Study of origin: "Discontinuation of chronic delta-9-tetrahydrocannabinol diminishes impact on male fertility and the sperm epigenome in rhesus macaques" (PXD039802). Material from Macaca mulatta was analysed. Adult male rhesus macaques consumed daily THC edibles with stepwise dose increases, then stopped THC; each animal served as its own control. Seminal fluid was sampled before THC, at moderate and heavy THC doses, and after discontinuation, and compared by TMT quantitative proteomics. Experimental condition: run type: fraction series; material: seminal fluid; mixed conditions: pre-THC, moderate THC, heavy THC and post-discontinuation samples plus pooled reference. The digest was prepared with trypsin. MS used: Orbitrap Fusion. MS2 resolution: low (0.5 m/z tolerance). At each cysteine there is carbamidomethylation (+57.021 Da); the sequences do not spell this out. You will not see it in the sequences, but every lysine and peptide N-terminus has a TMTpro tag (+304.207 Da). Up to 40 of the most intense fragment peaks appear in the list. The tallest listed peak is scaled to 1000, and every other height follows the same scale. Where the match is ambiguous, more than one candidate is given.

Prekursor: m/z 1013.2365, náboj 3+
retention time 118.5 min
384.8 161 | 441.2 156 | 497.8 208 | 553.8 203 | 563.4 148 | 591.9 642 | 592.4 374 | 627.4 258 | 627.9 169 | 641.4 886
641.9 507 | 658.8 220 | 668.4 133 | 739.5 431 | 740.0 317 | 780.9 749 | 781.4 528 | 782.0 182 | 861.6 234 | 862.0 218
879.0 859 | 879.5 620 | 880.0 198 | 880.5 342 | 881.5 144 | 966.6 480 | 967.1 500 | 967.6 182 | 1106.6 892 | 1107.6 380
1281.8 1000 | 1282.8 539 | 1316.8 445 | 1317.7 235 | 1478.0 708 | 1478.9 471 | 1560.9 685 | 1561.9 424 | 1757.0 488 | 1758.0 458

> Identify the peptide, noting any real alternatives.
AVVHGILMGVPVPFPIPEPDGCK (99%)

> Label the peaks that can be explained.
y3 +GCK (668.4), y5 +PD (880.5), y7 +PE (1106.6), y7(2+) (553.8), y9 +PI (1316.8), y9(2+) (658.8), y11 +PF (1560.9), y11(2+) (780.9), y13 +PV (1757.0), y13(2+) (879.0), b5(2+) (384.8), b7(2+) +IL (497.8), b8(2+) +M (563.4), b9(2+) +G (591.9), b10 +V (1281.8), b10(2+) (641.4), b12 +PV (1478.0), b12(2+) (739.5), b14(2+) +PF (861.6), b16(2+) +PI (966.6), y7 M+1 (1107.6), b10 M+1 (1282.8), y9 M+1 (1317.7), b12 M+1 (1478.9), y11 M+1 (1561.9), y13 M+1 (1758.0)